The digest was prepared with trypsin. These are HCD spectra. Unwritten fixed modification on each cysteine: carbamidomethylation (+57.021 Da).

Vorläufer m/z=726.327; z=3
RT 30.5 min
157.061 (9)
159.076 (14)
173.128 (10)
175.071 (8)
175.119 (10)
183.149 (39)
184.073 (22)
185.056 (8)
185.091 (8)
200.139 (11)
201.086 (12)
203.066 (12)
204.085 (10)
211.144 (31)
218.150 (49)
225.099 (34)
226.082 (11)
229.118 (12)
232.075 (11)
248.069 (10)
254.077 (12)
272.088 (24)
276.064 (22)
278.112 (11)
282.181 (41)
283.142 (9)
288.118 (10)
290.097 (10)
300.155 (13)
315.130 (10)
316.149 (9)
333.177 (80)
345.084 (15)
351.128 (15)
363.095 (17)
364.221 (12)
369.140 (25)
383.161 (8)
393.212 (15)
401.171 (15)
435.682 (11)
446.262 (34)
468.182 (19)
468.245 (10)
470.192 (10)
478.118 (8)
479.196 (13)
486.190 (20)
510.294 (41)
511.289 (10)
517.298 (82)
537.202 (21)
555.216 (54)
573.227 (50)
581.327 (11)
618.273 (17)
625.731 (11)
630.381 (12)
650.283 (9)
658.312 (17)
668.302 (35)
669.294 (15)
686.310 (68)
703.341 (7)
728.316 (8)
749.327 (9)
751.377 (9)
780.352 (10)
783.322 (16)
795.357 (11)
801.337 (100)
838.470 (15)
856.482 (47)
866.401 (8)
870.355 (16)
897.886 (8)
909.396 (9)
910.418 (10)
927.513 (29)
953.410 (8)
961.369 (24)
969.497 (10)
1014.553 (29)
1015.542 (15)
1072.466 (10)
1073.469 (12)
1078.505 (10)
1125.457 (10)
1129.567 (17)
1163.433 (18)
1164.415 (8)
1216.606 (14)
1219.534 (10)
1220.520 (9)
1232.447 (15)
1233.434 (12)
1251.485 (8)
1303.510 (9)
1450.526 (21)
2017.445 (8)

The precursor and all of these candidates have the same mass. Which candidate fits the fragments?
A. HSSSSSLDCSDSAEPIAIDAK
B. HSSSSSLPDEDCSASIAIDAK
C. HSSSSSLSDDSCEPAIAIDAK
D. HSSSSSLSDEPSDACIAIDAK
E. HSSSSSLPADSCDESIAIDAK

Answer: A
How many b and y ions match? 21 for A, 9 for B, 11 for C, 9 for D and 9 for E.

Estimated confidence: high
Assigned peaks: b8 (801.337), y5 (517.298), y3 (333.177), b7 (686.310), b6-H2O (555.216), b6 (573.227), y2 (218.150), y8 (856.482), internal PIA (282.181), internal PIAID (510.294), internal PI-CO (183.149), b7-H2O (668.302), y4 (446.262), b2 (225.099), internal PI (211.144), y10 (1014.553), y9 (927.513), internal SDS-H2O (272.088), b9 (961.369), internal DC (276.064), b14 (1450.526), b5 (486.190), b5-H2O (468.182), b11 (1163.433), internal DCS (363.095), y11 (1129.567), a7 (658.312), b8-H2O (783.322), b12-H2O (1232.447), y8-H2O (838.470), b8^2 (401.171), internal DCS-H2O (345.084), internal SA (159.076), y12 (1216.606), internal AID (300.155), internal LD (229.118), y7^2 (364.221), y6 (630.381), internal SD (203.066), internal AE (201.086), internal PIAIDA (581.327), y2-H2O (200.139), b6-H2O^2 (278.112), b12^2 (625.731), internal CS (248.069), internal SDS (290.097), internal SAE (288.118), internal SS-H2O (157.061), y3-NH3 (316.149), internal SS (175.071), internal SD-H2O (185.056)